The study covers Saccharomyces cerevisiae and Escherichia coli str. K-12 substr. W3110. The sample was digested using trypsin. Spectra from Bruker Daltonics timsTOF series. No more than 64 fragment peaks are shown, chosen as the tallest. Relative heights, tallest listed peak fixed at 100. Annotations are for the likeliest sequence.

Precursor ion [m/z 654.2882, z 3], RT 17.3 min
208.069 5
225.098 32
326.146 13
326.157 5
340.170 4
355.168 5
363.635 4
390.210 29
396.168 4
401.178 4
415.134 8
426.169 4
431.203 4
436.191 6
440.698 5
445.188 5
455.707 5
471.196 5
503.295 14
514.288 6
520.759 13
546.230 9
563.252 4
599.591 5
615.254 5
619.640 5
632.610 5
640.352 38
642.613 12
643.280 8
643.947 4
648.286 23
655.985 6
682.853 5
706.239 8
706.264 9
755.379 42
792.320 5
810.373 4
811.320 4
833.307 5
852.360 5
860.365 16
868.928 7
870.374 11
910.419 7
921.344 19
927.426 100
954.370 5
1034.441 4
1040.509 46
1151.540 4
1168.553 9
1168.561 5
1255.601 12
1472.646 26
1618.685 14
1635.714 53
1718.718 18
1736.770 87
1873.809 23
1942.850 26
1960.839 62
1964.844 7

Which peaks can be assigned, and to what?
y3 at 390.210 | y4 at 503.295 | y5 at 640.352 | y6 at 755.379 | y8 at 927.426 | y9 at 1040.509 | y9++ at 520.759 | y10 at 1168.561 | y11 at 1255.601 | y13 at 1472.646 | y14 at 1635.714 | y15 at 1736.770 | y16 at 1873.809 | b2 at 225.098 | b3 at 326.146 | b5 at 546.230 | b6 at 706.264 | b8 at 921.344 | b9 at 1034.441 | y8-NH3++ at 455.707 | y10-NH3 at 1151.540 | y14-NH3 at 1618.685 | y15-NH3++ at 860.365 | b4-H2O at 471.196 | precursor-H2O+++ at 648.286

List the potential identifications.
1. SHTYGC[Carbamidomethyl]SQLGDDHINTR, 0.99

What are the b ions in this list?
b2, b3, b5, b6, b8 and b9.